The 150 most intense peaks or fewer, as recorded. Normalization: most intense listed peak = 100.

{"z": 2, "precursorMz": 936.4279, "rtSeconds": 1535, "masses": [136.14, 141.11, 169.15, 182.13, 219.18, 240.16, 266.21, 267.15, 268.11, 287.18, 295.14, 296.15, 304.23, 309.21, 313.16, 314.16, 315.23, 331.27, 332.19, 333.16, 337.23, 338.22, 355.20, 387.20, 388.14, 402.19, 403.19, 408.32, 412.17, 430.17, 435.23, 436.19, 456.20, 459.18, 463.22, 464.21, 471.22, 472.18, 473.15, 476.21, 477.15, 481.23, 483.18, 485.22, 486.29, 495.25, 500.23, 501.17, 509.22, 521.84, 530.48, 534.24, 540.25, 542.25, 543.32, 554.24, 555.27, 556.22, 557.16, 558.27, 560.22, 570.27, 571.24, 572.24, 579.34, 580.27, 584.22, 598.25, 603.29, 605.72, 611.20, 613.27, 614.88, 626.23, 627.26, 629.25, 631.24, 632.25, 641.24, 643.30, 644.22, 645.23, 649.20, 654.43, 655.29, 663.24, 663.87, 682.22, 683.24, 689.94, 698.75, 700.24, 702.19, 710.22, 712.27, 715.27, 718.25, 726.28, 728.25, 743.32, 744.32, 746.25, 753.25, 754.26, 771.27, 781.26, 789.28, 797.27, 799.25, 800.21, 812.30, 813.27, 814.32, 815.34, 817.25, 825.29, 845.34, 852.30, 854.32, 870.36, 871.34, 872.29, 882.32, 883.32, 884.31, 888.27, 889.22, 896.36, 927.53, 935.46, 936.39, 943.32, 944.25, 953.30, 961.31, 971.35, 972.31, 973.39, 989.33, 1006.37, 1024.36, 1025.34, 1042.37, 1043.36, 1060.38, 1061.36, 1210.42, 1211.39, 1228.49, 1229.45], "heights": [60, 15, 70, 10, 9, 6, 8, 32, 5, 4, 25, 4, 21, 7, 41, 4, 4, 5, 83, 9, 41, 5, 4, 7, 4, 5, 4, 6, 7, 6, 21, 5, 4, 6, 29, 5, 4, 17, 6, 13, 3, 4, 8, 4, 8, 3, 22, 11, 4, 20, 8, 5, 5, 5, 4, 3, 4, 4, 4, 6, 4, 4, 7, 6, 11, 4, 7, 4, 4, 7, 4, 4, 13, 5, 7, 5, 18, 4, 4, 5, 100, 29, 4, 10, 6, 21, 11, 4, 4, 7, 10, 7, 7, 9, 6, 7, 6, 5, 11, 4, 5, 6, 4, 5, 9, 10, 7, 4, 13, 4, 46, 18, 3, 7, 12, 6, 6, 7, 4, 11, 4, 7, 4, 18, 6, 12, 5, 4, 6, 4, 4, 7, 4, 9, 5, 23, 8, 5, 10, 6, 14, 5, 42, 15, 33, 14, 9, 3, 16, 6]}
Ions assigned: 182.13: y(1)+ +Y | 313.16: y(2)+ +M | 476.21: y(3)+ +Y | 644.22: y(5)+ +PA | 715.27: y(6)+ +A | 812.30: y(7)+ +P | 883.32: y(8)+ +A | 430.17: b(5)+ | 501.17: b(6)+ +A | 558.27: b(7)+ +G | 645.23: b(8)+ +S | 746.25: b(9)+ +T | 817.25: b(10)+ +A | 888.27: b(11)+ +A | 989.33: b(12)+ +T | 1060.38: b(13)+ +A | 1228.49: b(15)+ +PA | 295.14: y(2)-H2O+ | 626.23: y(5)-H2O+ | 412.17: b(5)-H2O+ | 483.18: b(6)-H2O+ | 540.25: b(7)-H2O+ | 627.26: b(8)-H2O+ | 728.25: b(9)-H2O+ | 799.25: b(10)-H2O+ | 870.36: b(11)-H2O+ | 971.35: b(12)-H2O+ | 1042.37: b(13)-H2O+ | 1210.42: b(15)-H2O+ | 287.18: a(4)+ | 402.19: a(5)+ | 718.25: a(9)+ | 136.14: imm Y | 477.15: y(3)+ isotope | 800.21: b(10)-H2O+ isotope | 813.27: y(7)+ isotope | 871.34: b(11)-H2O+ isotope | 884.31: y(8)+ isotope | 889.22: b(11)+ isotope | 972.31: b(12)-H2O+ isotope | 1043.36: b(13)-H2O+ isotope | 1061.36: b(13)+ isotope | 1211.39: b(15)-H2O+ isotope | 1229.45: b(15)+ isotope
Sequence: VGASDAGSTAATAPAPAYMY 0.99
Calculated monoisotopic mass: 1870.8407 Da; Mass error: +0.3 ppm; Intensity explained: 43%; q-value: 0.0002; Source protein: Integrator complex subunit 14 (IntS14, Q9VPY0); Organism: Drosophila melanogaster; Measured neutral mass: 1870.841 Da

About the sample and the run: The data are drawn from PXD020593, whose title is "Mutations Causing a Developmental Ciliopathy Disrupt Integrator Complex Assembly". The study's record names Drosophila melanogaster and Homo sapiens. Enzyme: trypsin. These spectra were measured on Orbitrap Fusion. Fragment m/z values are accurate only to about 0.5.